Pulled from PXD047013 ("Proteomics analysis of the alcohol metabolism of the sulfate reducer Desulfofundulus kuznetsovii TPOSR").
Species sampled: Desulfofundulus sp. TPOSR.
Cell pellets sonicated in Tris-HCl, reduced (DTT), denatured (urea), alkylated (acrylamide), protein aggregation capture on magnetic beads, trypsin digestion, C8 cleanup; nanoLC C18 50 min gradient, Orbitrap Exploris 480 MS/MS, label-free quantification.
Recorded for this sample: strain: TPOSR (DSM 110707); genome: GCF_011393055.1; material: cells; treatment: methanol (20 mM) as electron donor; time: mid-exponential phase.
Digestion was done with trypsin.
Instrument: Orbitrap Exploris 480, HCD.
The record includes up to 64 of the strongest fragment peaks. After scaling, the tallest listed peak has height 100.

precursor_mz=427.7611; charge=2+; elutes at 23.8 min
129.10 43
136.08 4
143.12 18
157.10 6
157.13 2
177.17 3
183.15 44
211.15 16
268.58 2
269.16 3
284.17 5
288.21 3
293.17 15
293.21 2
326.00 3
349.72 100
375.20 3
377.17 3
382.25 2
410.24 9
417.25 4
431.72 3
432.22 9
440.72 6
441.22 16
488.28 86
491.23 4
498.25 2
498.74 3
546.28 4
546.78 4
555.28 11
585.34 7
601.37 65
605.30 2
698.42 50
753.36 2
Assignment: GVPLAERL (prob. 0.99)
Mods: none; Elemental formula: C38H67N11O11; Mass error: +6.4 ppm; Intensity explained: 74%; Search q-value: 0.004
Peak labels:
288.21: y2
417.25: y3
488.28: y4
601.37: y5
698.42: y6
349.72: y6++
157.10: b2
129.10: a2
183.15: int PL-CO
211.15: int PL